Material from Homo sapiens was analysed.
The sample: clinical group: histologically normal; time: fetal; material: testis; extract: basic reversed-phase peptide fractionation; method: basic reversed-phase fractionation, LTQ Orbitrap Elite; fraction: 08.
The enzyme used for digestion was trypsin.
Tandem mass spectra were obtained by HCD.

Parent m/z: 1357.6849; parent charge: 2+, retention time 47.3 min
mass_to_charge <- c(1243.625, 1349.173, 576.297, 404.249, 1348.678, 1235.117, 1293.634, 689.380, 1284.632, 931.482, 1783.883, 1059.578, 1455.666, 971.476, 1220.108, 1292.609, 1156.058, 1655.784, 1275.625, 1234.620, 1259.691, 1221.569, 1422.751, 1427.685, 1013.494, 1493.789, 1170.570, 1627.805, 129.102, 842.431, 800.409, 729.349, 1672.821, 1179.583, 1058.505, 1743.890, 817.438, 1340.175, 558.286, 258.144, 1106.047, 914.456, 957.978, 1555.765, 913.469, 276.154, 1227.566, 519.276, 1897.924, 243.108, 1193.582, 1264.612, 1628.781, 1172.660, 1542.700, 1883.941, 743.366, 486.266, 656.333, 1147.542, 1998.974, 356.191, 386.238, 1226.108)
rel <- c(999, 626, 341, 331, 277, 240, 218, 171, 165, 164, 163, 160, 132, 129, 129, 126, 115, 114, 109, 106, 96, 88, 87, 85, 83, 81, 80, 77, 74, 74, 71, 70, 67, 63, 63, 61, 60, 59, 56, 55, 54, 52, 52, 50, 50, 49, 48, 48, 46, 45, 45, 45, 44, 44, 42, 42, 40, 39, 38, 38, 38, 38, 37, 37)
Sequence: IDTRNELESYAYSLKNQIGDKEK [0.99]
PTMs: none
Molecular formula: C117H188N32O42
Error: -0.2 ppm
Intensity explained: 86%
Cleavages seen: 19 of 22
From protein: Endoplasmic reticulum chaperone BiP (HSPA5, P11021)
Residues: 559-581
Observed mass: 2713.355 Da
Fragment assignments: 129.102 is y1-H2O, 243.108 is internal NQ, 258.144 is y2-H2O, 276.154 is y2, 356.191 is internal NQI, 386.238 is y3-H2O, 404.249 is y3, 486.266 is b4, 519.276 is y4, 558.286 is y5-H2O, 576.297 is y5, 689.380 is y6, 729.349 is b6, 800.409 is y7-NH3, 817.438 is y7, 842.431 is b7, 913.469 is y8-H2O, 914.456 is y8-NH3, 931.482 is y8, 971.476 is b8, 1013.494 is b17++, 1058.505 is b9, 1059.578 is y9, 1106.047 is y19-H2O++, 1147.542 is b20-NH3++, 1156.058 is b20++, 1172.660 is y10, 1193.582 is a10, 1220.108 is b21++, 1221.569 is b10, 1234.620 is y21-H2O++, 1235.117 is y21-NH3++, 1243.625 is y21++, 1259.691 is y11, 1264.612 is a11, 1275.625 is b22-H2O++, 1284.632 is b22++, 1292.609 is b11, 1348.678 is precursor-H2O++, 1349.173 is precursor-NH3++, 1422.751 is y12, 1455.666 is b12, 1493.789 is y13, 1542.700 is b13, 1655.784 is b14, 1743.890 is y15, 1783.883 is b15, 1897.924 is b16